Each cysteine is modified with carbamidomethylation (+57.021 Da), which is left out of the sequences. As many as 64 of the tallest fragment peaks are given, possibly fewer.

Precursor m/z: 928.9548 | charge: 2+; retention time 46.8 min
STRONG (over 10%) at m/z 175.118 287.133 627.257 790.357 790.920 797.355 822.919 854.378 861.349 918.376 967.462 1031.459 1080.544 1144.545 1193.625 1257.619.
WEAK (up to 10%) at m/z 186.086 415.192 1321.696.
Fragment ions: 918.376 = y8, 854.378 = y8-CH4SO, 1031.459 = y9, 967.462 = y9-CH4SO, 1144.545 = y10, 1080.544 = y10-CH4SO, 175.118 = y1, 1257.619 = y11, 287.133 = b3, 1193.625 = y11-CH4SO, 861.349 = y7, 797.355 = y7-CH4SO, 627.257 = y5, 186.086 = b2, 415.192 = internal QTGQ
Peptide: GQTGQQLLLGAYSAM[Oxidation]M[Oxidation]R - secure
Modified residues: oxidation on M15 and oxidation on M16
Elemental formula: C77H129N23O26S2
Matched intensity: 79%
Bond coverage: 9 of 16
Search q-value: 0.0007
Measured neutral mass: 1855.895 Da
Stretches of unproven order: G1-Q2, G4-Q6, A11-Y12, S13-M16

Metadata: The enzyme used for digestion was trypsin. Tandem mass spectra were obtained on Q Exactive.